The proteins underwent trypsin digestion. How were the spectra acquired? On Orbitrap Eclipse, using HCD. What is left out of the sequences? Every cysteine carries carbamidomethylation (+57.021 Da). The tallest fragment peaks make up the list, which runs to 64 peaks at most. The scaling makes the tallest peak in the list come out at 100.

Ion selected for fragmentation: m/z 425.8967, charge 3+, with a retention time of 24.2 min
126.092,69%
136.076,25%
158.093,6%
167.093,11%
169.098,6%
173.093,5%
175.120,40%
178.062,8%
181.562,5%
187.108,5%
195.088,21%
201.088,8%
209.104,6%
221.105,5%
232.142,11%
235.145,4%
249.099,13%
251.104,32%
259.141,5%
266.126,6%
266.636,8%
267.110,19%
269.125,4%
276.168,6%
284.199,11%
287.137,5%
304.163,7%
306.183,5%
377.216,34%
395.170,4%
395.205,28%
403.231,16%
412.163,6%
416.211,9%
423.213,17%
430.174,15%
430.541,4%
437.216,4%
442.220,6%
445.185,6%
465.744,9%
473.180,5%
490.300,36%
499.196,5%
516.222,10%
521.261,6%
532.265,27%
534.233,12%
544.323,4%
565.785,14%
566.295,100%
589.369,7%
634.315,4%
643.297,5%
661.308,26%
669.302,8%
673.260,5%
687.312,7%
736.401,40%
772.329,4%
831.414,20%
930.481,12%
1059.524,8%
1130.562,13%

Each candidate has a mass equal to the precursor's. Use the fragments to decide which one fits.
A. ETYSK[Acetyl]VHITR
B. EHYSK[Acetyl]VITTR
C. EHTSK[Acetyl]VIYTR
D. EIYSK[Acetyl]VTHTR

Select B (EHYSK[Acetyl]VITTR).

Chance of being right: 99%
Fragment assignments: 126.092 is immonium K(ac)-NH3, 136.076 is immonium Y, 158.093 is y1-NH3, 175.120 is y1, 249.099 is b2-H2O, 259.141 is y2-NH3, 267.110 is b2, 276.168 is y2, 377.216 is y3, 412.163 is b3-H2O, 430.174 is b3, 490.300 is y4, 499.196 is b4-H2O, 589.369 is y5, 669.302 is b5-H2O, 687.312 is b5